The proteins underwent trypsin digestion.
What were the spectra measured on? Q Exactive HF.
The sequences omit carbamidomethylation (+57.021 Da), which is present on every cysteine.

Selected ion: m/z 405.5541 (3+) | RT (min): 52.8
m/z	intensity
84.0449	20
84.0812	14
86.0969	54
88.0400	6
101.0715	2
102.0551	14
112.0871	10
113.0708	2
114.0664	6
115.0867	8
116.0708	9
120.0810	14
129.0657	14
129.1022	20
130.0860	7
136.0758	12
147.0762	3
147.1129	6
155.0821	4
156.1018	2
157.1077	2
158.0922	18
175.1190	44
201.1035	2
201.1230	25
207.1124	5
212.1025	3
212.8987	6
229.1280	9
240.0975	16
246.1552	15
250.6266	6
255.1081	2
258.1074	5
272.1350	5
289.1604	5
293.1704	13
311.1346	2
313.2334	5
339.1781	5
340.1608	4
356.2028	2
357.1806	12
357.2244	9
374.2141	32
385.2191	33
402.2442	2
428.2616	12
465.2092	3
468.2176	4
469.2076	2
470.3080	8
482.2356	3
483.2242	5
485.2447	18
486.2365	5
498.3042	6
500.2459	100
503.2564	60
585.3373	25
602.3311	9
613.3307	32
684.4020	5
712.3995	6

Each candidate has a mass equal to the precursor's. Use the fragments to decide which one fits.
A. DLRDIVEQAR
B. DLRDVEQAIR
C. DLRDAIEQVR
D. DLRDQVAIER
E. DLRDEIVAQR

A

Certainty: highly likely
Annotation: 175.1190 is y(1)+; 246.1552 is y(2)+; 374.2141 is y(3)+; 503.2564 is y(4)+; 602.3311 is y(5)+; 385.2191 is b(3)+; 500.2459 is b(4)+; 250.6266 is b(4)++; 613.3307 is b(5)+; 712.3995 is b(6)+; 157.1077 is y(1)-H2O+; 158.0922 is y(1)-NH3+; 229.1280 is y(2)-NH3+; 356.2028 is y(3)-H2O+; 485.2447 is y(4)-H2O+; 482.2356 is b(4)-H2O+; 483.2242 is b(4)-NH3+; 88.0400 is a(1)+; 201.1230 is a(2)+; 357.2244 is a(3)+; 585.3373 is a(5)+; 684.4020 is a(6)+; 240.0975 is internal-EQ-H2O; 258.1074 is internal-EQ; 272.1350 is internal-RD; 498.3042 is internal-LRDI; 84.0449 is immonium E-H2O; 86.0969 is immonium L/I; 101.0715 is immonium Q; 102.0551 is immonium E; 112.0871 is immonium R-NH3